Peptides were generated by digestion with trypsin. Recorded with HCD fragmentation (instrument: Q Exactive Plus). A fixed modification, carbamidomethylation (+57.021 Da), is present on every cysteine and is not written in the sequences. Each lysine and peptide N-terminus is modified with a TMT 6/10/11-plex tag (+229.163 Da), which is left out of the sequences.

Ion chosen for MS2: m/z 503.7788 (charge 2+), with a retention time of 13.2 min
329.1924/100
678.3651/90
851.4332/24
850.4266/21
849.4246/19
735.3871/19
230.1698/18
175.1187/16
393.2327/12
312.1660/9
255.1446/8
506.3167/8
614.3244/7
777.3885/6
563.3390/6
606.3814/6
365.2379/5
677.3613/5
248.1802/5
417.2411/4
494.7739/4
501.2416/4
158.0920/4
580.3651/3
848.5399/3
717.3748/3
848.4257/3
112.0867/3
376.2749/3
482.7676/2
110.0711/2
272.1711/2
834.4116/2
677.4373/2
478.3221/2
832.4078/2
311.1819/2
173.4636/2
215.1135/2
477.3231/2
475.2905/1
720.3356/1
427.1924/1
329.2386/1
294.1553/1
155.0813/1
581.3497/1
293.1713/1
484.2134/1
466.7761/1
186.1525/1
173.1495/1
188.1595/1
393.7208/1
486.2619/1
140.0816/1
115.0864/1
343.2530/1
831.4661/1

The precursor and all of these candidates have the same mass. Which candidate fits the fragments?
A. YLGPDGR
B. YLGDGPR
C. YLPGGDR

YLGDGPR, labeled B. Count the b and y ions that match: 6 for A, 10 for B and 5 for C.

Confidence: 99%
Annotation:
175.12	y1 +R
272.17	y2 +P
329.19	y3 +G
501.24	y5 +GD
614.32	y6 +L
393.23	b1 +Y
506.32	b2 +L
563.34	b3 +G
678.37	b4 +D
735.39	b5 +G
158.09	y1-NH3
255.14	y2-NH3
311.18	y3-H2O
312.17	y3-NH3
427.19	y4-NH3
484.21	y5-NH3
717.37	b5-H2O
365.24	a1
478.32	a2
494.77	precursor-H2O 2+
155.08	internal GP
112.09	immonium R-NH3
230.17	tag ion